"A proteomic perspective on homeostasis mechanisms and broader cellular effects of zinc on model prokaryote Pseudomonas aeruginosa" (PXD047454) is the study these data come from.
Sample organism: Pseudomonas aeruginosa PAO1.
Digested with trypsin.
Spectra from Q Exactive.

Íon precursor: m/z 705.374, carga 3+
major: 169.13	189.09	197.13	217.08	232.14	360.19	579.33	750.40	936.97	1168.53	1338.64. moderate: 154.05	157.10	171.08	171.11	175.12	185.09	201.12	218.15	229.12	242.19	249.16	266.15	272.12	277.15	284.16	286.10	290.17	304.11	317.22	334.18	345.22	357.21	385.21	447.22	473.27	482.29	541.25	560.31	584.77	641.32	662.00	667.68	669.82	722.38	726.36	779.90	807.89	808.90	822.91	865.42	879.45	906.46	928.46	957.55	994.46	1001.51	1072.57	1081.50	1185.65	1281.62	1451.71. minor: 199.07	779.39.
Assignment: IKDLSDEQIDQLRNEVAK (almost certain)
Modifications: none
Calculated monoisotopic mass: 2113.1015 Da
Matched intensity: 23%
Source protein: Small ribosomal subunit protein uS13 (rpsM, Q9HWF7)
Location: 45-62
Fragment assignments:
m/z 201.12: y2-NH3
m/z 218.15: y2
m/z 242.19: b2
m/z 317.22: y3
m/z 357.21: b3
m/z 560.31: y5
m/z 667.68: y17^3+
m/z 779.39: y13^2+
m/z 779.90: y13^2+ iso1
m/z 822.91: y14^2+
m/z 879.45: y15^2+
m/z 928.46: y16-NH3^2+
m/z 936.97: y16^2+
m/z 957.55: y8
m/z 1072.57: y9
m/z 1185.65: y10
Likely co-fragmented peptide: SESPVYLGLSSEDGNPHLGR (3+, m/z 705.34): y1 175.12, b2 217.08, y2 232.14, b3 304.11, y3 345.22, y4 482.29, y5 579.33, y7 750.40, y8 865.42, y10 1081.50, y11 1168.53, y12 1281.62, y13 1338.64